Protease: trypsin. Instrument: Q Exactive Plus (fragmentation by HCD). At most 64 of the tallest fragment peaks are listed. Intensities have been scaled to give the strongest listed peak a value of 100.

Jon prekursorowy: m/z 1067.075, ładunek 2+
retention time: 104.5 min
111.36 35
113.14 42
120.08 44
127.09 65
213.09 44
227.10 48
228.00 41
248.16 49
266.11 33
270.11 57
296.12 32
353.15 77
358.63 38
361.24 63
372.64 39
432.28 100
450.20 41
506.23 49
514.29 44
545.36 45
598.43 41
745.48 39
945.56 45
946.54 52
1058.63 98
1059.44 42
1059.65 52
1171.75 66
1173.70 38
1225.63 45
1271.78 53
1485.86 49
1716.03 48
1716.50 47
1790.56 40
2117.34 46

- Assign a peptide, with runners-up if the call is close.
  GPDTYNSQVLIEATVIALTK 99%

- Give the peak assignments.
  {"127.09": "a(2)", "213.09": "internal PD", "248.16": "y(2)", "270.11": "b(3)", "353.15": "b(4)-H2O", "361.24": "y(3)", "432.28": "y(4)", "545.36": "y(5)", "745.48": "y(7)", "945.56": "y(9)", "1058.63": "y(10)", "1171.75": "y(11)", "1485.86": "y(14)"}

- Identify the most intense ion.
  What appears at m/z 432.28 is y(4), namely the last 4 residues (ALTK), charge 1+.

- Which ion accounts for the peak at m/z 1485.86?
  The identity of the m/z 1485.86 peak is y(14): the last 14 residues (SQVLIEATVIALTK), charge 1+.

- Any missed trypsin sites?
  None.

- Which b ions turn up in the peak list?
  b3.